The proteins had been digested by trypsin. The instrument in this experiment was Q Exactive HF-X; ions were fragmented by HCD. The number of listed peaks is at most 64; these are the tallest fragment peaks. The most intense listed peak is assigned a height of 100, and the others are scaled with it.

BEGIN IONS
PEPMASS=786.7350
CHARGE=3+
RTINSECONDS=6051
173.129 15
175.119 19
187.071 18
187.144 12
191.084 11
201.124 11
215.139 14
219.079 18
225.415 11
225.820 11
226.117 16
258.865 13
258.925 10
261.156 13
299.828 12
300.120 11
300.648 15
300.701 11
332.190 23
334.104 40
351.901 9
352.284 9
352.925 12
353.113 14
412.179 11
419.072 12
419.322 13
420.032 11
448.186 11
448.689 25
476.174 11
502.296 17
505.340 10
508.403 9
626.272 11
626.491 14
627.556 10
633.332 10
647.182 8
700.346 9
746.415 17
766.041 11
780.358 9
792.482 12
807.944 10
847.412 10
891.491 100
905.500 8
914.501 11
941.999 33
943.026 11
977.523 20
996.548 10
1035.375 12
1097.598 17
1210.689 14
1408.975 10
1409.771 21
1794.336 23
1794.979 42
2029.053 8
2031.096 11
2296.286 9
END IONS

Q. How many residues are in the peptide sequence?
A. The peptide has 24 residues.

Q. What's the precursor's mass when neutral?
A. From (m/z − 1.00728) × 3 we get 2357.183 Da.

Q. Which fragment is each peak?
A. 891.491 y18(2+), 334.104 b3, 941.999 y19(2+), 332.190 y4, 1409.771 y14, 977.523 y20(2+), 187.071 b2, 1097.598 y11, 746.415 y8, 502.296 y6, 226.117 internal PAG, 1210.689 y12, 261.156 y3, 476.174 b5, 412.179 b5-64, 633.332 y7, 996.548 y10

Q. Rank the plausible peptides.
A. GEM(+15.99)AATPAGFAQLTHLLMGLAGGK
Match confidence: 99%

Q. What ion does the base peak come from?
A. Assignment for m/z 891.491: y18(2+), i.e. the last 18 residues (PAGFAQLTHLLMGLAGGK), charge 2+.

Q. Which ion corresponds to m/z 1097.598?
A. Ion: y11. m/z: 1097.598. Corresponds to the last 11 residues (THLLMGLAGGK), charge 1+.